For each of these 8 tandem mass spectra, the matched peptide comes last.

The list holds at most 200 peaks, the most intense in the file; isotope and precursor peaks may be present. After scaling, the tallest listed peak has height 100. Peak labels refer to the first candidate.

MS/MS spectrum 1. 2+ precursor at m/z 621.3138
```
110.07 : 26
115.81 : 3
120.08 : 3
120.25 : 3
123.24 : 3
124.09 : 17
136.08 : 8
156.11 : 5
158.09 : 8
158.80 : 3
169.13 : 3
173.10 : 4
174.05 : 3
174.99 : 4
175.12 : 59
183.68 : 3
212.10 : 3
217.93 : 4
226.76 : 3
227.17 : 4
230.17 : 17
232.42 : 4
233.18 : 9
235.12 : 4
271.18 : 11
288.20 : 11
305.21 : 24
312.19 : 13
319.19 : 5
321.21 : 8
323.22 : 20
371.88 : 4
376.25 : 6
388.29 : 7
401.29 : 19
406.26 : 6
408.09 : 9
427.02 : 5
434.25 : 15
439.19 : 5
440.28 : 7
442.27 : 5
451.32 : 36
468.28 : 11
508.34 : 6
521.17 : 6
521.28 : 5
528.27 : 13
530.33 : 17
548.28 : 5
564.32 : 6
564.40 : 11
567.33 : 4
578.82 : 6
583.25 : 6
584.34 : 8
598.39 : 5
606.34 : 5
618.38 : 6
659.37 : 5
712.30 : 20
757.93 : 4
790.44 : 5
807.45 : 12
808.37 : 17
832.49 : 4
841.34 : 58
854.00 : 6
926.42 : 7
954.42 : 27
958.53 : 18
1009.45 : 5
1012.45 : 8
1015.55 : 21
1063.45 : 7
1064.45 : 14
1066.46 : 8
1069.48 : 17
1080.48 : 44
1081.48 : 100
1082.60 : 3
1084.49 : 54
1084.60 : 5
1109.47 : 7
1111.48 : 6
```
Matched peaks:
- y1 +R, 175.12
- y2 +I, 288.20
- y3 +I, 401.29
- y4 +E, 530.33
- y5 +E, 659.37
- y6 +C[+45.9877], 808.37
- b1 +[+304.2071]-E, 434.25
- b2 +C[+45.9877], 583.25
- b3 +E, 712.30
- b4 +E, 841.34
- b5 +I, 954.42
- y1-17, 158.09
- y2-17, 271.18
- a1, 406.26
- a5, 926.42
- int(C[+45.9877]EE), 408.09
- int(C[+45.9877]EEI), 521.17
- cleaved tag, 305.21
Peptide: [+304.2071]-EC[+45.9877]EEIIR, 90%
Species: Mus musculus | Observed mass: 1240.613 Da

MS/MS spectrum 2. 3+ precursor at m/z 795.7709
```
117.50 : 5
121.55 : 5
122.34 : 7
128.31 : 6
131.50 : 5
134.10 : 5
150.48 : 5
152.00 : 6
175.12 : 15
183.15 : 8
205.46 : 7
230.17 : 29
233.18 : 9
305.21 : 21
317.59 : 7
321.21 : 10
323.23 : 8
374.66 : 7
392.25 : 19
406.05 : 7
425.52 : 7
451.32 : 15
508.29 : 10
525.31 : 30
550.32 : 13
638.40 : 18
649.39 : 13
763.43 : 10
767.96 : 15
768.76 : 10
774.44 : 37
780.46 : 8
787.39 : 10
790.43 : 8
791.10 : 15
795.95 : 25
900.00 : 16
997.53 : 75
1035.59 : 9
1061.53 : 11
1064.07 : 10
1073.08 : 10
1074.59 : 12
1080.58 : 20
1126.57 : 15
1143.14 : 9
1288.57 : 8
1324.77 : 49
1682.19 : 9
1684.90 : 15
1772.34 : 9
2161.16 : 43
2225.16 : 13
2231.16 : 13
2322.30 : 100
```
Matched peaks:
- y1 +R, 175.12
- y9, 1061.53
- y15^2, 997.53
- b1 +[+304.2071]-S, 392.25
- b3 +AS, 550.32
- b4 +V, 649.39
- b5 +N, 763.43
- b7 +K[+304.2071]E, 1324.77
- b9^2 +PI, 767.96
- y5-64, 525.31
- y6-64, 638.40
- y7-64, 787.39
- y10-64, 1126.57
- precursor-64^3, 774.44
- cleaved tag, 305.21
Peptide: [+304.2071]-SASVNK[+304.2071]EPIC[+45.9877]LPGIM[+15.9949]R, 90%
Species: Mus musculus | Observed mass: 2384.291 Da

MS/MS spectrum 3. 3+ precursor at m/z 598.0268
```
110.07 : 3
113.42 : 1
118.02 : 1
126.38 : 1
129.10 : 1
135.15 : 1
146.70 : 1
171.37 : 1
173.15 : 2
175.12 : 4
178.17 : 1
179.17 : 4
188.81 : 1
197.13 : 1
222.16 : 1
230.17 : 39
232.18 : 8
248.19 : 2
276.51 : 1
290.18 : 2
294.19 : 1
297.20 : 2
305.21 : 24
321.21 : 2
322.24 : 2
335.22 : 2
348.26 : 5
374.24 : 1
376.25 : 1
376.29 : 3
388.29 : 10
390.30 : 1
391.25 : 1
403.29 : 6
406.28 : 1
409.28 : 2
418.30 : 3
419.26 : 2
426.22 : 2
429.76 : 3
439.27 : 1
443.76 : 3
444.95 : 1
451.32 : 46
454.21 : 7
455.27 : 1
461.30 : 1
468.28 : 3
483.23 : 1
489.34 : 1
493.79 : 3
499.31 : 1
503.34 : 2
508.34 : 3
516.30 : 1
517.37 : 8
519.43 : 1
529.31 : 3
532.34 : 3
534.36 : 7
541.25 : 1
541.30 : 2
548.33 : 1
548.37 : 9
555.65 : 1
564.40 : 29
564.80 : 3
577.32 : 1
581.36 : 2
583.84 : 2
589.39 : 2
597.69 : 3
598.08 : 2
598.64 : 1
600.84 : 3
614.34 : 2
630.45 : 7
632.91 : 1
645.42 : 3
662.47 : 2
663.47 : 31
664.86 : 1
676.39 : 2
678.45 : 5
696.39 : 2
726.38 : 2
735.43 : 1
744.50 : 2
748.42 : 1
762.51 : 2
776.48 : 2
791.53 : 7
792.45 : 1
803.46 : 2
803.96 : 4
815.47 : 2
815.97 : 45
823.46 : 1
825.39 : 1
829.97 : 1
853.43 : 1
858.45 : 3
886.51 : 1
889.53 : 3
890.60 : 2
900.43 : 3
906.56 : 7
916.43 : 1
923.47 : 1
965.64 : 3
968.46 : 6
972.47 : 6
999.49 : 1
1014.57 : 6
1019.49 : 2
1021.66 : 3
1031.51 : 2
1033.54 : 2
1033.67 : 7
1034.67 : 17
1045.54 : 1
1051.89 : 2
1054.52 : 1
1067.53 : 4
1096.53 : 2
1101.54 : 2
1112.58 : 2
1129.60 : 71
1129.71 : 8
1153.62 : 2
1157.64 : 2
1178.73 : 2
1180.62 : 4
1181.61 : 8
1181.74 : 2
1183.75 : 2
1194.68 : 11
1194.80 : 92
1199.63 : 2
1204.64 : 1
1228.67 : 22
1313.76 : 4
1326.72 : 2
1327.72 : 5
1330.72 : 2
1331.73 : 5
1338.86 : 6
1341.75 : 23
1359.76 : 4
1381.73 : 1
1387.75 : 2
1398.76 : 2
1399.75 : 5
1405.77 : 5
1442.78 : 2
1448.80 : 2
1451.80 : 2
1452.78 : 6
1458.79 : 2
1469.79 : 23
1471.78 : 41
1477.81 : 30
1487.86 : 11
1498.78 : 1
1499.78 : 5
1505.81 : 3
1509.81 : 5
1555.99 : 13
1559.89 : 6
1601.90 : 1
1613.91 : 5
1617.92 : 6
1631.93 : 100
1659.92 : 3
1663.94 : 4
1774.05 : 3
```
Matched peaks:
- y1 +K[+304.2071], 451.32
- y2 +L, 564.40
- y3 +V, 663.47
- y5 +QD, 906.56
- y6 +K[+304.2071], 1338.86
- b1 +[+304.2071]-C[+45.9877], 454.21
- b2 +K[+304.2071], 886.51
- b2^2, 443.76
- b3 +Q, 1014.57
- b4 +D, 1129.60
- b5 +V, 1228.67
- b6 +L, 1341.75
- y5-17, 889.53
- b4-17, 1112.58
- a1, 426.22
- a6, 1313.76
- int(K[+304.2071]QD), 676.39
- cleaved tag, 305.21
- reporter ion, 135.15
Peptide: [+304.2071]-C[+45.9877]K[+304.2071]QDVLK[+304.2071], 90%
Species: Mus musculus | Observed mass: 1791.059 Da

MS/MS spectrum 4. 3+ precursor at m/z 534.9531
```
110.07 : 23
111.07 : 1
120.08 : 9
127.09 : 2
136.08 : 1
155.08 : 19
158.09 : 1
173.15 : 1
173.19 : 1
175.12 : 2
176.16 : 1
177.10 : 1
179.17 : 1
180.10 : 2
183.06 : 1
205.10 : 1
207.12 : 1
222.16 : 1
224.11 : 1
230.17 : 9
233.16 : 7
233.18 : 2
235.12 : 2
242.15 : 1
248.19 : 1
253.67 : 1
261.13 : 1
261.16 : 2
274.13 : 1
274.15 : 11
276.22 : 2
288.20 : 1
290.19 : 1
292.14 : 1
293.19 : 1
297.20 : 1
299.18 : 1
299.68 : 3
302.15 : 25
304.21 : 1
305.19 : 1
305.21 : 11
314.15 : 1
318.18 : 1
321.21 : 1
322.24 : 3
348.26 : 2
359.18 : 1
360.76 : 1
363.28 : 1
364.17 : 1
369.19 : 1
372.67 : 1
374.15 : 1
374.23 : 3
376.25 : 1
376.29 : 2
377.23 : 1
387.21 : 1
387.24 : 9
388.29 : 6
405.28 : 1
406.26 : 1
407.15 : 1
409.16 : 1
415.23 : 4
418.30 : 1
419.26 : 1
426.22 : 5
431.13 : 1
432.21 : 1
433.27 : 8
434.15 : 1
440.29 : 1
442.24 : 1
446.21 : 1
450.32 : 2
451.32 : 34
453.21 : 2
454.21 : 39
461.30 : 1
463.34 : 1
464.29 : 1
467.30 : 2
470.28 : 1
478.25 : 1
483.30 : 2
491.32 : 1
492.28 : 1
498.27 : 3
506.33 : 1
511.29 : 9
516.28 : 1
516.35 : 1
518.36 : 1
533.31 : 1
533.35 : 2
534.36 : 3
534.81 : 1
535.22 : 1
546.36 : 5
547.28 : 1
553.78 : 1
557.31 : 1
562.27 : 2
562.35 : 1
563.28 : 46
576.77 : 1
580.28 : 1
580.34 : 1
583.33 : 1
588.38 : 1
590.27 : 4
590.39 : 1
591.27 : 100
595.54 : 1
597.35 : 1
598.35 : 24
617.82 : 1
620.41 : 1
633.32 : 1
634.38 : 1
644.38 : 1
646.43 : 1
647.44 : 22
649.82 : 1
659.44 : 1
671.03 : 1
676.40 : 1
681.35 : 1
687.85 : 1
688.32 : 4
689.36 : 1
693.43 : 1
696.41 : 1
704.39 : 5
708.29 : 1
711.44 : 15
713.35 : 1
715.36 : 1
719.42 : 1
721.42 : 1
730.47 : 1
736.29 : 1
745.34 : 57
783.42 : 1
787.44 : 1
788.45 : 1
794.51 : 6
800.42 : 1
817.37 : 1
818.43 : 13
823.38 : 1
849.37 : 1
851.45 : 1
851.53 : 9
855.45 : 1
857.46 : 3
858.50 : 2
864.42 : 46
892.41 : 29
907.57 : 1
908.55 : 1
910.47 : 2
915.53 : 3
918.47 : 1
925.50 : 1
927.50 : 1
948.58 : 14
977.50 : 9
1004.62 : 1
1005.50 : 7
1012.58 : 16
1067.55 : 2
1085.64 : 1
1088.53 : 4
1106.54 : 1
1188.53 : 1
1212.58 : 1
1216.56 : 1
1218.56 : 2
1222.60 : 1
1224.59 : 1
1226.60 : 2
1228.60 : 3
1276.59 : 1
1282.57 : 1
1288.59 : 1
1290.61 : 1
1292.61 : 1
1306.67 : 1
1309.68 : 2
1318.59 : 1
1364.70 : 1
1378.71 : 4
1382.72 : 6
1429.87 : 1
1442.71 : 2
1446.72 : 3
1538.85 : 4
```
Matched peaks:
- y1 +K[+304.2071], 451.32
- y2 +M[+15.9949], 598.35
- y2^2, 299.68
- y3 +I, 711.44
- y4 +F, 858.50
- y5 +G, 915.53
- y6 +P, 1012.58
- b1 +[+304.2071]-C[+45.9877], 454.21
- b2 +H, 591.27
- b3 +P, 688.32
- b4 +G, 745.34
- b5 +F, 892.41
- b6 +I, 1005.50
- b7^2 +M[+15.9949], 576.77
- y2-64, 534.36
- y2-18, 580.34
- y3-64, 647.44
- y3-18, 693.43
- y4-64, 794.51
- y5-64, 851.53
- y6-64, 948.58
- y7-64, 1085.64
- b4-18^2, 364.17
- b7-64, 1088.53
- a1, 426.22
- a2, 563.28
- a5, 864.42
- a6, 977.50
- int(PG-28), 127.09
- int(PG), 155.08
- int(GF-28), 177.10
- int(GF), 205.10
- int(HP-28), 207.12
- int(FI-28), 233.16
- int(HP), 235.12
- int(IM[+15.9949]), 261.13
- int(FI), 261.16
- int(HPG), 292.14
- int(PGF), 302.15
- int(GFI), 318.18
- int(PGFI), 415.23
- int(PGFIM[+15.9949]), 562.27
- immonium H, 110.07
- immonium F, 120.08
- cleaved tag, 305.21
- immonium H M+1, 111.07
Peptide: [+304.2071]-C[+45.9877]HPGFIM[+15.9949]K[+304.2071], 90%
Species: Mus musculus | Observed mass: 1601.837 Da

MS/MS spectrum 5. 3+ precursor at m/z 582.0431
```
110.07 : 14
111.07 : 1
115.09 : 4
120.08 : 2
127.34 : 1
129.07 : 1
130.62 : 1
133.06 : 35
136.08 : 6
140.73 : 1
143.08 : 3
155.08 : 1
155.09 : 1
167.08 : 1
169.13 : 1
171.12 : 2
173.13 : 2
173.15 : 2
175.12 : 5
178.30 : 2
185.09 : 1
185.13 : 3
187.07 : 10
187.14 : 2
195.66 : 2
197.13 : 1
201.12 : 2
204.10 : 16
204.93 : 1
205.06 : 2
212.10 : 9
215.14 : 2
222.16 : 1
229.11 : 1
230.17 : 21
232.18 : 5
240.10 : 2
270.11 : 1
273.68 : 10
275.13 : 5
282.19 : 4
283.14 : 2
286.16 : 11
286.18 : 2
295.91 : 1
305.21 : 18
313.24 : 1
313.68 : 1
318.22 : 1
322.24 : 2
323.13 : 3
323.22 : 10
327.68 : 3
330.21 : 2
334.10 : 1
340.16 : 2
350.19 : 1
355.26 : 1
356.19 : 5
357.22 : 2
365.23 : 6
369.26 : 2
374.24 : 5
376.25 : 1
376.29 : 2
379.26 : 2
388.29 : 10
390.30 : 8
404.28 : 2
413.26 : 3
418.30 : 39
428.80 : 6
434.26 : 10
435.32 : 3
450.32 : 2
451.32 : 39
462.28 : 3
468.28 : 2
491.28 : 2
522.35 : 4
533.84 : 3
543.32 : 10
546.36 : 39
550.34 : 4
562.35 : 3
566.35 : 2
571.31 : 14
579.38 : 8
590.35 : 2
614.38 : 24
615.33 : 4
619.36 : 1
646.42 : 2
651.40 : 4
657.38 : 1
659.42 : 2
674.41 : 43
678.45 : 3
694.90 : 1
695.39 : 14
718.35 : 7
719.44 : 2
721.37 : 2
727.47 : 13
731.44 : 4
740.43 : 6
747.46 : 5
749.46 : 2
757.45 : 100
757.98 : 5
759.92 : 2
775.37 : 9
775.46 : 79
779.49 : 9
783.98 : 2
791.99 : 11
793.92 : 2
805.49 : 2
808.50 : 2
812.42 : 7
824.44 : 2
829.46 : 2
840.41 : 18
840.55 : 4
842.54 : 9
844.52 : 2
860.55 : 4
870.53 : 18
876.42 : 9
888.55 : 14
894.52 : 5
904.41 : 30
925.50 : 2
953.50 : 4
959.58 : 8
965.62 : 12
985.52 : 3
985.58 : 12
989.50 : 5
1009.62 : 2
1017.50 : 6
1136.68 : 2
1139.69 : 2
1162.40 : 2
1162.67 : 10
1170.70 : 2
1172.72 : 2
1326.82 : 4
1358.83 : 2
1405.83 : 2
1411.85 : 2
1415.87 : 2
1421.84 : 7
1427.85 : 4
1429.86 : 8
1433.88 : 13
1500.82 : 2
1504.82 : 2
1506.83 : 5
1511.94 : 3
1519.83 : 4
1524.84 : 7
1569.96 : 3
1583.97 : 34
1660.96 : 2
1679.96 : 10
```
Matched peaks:
- y1 +K[TMTpro], 451.32
- y2 +Q, 579.38
- y3 +V, 678.45
- y4 +T, 779.49
- y5 +D, 894.52
- y6 +K[TMTpro], 1326.82
- b1 +[TMTpro]-I, 418.30
- b3 +K[TMTpro]D, 965.62
- b4^2 +T, 533.84
- y2-17, 562.35
- a1, 390.30
- cleaved tag, 305.21
Peptide: [TMTpro]-IK[TMTpro]DTVQK[TMTpro], 90%
Molecular formula: C60[13C]21H141N13[15N]6O21 | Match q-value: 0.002 | Species: Mus musculus | Observed mass: 1743.107 Da | Residues whose order the peaks leave open: none

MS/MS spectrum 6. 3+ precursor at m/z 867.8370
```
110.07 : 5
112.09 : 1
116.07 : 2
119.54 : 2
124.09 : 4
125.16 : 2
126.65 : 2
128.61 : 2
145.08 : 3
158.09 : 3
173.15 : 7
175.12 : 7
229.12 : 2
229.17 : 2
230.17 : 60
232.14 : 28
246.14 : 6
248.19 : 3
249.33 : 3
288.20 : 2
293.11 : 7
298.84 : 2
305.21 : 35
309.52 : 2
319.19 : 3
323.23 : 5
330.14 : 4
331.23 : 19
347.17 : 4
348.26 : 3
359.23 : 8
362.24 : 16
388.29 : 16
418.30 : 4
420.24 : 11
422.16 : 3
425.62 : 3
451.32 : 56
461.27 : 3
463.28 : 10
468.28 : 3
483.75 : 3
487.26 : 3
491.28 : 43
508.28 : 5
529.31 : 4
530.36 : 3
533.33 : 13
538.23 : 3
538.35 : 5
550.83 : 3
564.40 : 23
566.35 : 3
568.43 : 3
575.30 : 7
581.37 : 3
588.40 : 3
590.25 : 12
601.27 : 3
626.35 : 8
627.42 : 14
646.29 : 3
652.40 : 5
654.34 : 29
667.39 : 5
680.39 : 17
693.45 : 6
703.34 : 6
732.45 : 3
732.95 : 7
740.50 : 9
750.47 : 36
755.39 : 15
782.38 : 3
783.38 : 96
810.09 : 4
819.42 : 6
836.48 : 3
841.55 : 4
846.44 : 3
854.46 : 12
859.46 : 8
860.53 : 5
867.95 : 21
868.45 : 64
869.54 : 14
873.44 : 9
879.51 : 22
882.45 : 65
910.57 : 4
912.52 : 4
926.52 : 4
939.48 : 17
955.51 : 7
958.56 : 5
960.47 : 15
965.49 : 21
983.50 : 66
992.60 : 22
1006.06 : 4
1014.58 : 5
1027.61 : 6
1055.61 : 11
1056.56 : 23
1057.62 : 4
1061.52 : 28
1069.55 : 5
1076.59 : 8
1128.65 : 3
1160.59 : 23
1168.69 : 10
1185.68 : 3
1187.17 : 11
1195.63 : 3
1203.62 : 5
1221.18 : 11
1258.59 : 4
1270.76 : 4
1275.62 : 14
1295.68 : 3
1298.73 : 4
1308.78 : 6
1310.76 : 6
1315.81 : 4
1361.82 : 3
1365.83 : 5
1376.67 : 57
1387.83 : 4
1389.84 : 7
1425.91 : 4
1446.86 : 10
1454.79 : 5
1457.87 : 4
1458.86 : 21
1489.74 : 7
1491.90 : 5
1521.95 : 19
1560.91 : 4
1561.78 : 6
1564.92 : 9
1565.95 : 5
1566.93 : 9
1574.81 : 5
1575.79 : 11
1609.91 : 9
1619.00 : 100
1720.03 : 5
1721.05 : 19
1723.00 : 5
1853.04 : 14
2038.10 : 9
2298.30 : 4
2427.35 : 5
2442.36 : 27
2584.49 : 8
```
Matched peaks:
- y1 +K[TMTpro], 451.32
- y2 +L, 564.40
- y3 +E, 693.45
- y4 +G, 750.47
- y5 +E, 879.51
- y6 +L, 992.60
- y8 +PK[TMTpro], 1521.95
- y9 +P, 1619.00
- y10^2 +T, 860.53
- b1 +[TMTpro]-G, 362.24
- b2 +E, 491.28
- b3 +Y, 654.34
- b4 +E, 783.38
- b5 +V, 882.45
- b6 +T, 983.50
- b9 +PPK[TMTpro], 1609.91
- b10 +L, 1723.00
- b11^2 +E, 926.52
- b13 +GE, 2038.10
- y4-18, 732.45
- b6-18, 965.49
- a2, 463.28
- a3, 626.35
- a4, 755.39
- a5, 854.46
- a6, 955.51
- int(EV), 229.12
- int(EY), 293.11
- int(EYE), 422.16
- int(PK[TMTpro]), 530.36
- int(PPK[TMTpro]), 627.42
- int(PPK[TMTpro]L), 740.50
- int(PPK[TMTpro]LE), 869.54
- int(PK[TMTpro]LEGE), 958.56
- cleaved tag, 305.21
Peptide: [TMTpro]-GEYEVTPPK[TMTpro]LEGELK[TMTpro], 99%
Molecular formula: C100[13C]21H196N20[15N]6O35 | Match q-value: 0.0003 | Species: Mus musculus | Observed mass: 2600.489 Da | Residues whose order the peaks leave open: P8-K9

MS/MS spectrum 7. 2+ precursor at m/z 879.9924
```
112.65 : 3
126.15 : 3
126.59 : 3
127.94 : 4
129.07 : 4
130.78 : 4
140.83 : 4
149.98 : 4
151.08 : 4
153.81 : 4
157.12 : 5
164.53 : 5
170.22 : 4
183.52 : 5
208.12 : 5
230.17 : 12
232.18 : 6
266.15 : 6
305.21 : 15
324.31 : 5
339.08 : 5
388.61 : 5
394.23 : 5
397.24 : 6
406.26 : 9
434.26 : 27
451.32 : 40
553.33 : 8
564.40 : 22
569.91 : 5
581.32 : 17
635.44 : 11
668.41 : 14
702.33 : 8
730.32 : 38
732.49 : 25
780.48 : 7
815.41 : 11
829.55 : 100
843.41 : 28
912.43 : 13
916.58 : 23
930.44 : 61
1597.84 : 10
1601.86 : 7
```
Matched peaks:
- y1 +K[+304.2071], 451.32
- y2 +L, 564.40
- y3 +A, 635.44
- y4 +P, 732.49
- y5 +P, 829.55
- y6 +S, 916.58
- b1 +[+304.2071]-E, 434.26
- b2 +F, 581.32
- b3 +C[+45.9877], 730.32
- b4 +L, 843.41
- b5 +S, 930.44
- b5-18, 912.43
- a1, 406.26
- a2, 553.33
- a3, 702.33
- a4, 815.41
- int(PPA), 266.15
- cleaved tag, 305.21
Peptide: [+304.2071]-EFC[+45.9877]LSPPALK[+304.2071], 90%
Species: Mus musculus | Observed mass: 1757.970 Da

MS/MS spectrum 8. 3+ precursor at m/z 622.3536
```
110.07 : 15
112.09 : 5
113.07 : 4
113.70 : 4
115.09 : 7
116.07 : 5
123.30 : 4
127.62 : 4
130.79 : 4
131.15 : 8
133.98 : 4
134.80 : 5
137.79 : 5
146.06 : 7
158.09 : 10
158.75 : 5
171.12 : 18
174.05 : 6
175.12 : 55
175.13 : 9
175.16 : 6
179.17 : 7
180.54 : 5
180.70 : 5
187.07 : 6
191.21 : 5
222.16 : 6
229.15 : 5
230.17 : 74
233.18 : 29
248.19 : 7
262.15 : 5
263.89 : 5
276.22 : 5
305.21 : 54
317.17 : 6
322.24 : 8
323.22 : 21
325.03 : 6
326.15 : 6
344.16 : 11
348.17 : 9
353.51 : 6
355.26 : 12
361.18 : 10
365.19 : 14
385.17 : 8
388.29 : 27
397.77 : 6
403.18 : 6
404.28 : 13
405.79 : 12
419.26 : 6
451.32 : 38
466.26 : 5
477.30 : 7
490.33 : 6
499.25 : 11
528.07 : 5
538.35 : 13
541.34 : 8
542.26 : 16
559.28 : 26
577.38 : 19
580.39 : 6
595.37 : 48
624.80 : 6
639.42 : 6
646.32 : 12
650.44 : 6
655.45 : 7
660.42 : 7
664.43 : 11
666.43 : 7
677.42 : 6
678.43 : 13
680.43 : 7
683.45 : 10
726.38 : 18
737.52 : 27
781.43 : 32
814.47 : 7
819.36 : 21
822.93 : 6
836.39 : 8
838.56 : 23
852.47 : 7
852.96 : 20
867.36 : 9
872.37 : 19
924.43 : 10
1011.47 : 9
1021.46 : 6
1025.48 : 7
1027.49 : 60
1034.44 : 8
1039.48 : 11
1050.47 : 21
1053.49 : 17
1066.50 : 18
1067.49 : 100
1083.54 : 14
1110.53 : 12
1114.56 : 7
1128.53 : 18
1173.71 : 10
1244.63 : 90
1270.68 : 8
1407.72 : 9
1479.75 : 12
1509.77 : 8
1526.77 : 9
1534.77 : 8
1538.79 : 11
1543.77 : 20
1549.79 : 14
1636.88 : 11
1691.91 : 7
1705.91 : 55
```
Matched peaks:
- y1 +K[+304.2071], 451.32
- y2 +S, 538.35
- y3 +G, 595.37
- y5 +GE, 781.43
- y7 +PC[+45.9877], 1027.49
- y8 +T, 1128.53
- b1 +[+304.2071]-K[+304.2071], 737.52
- b2 +T, 838.56
- b6, 1270.68
- cleaved tag, 305.21
Peptide: [+304.2071]-K[+304.2071]TPC[+45.9877]GEGSK[+304.2071], 90%
Species: Mus musculus | Observed mass: 1864.039 Da

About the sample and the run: The sample was obtained from Mus musculus. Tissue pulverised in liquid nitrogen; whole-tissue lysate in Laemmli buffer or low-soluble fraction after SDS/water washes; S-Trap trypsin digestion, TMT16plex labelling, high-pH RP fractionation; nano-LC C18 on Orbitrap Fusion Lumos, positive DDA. Peptides were produced with trypsin as the protease. The measurements were made on Orbitrap Fusion Lumos.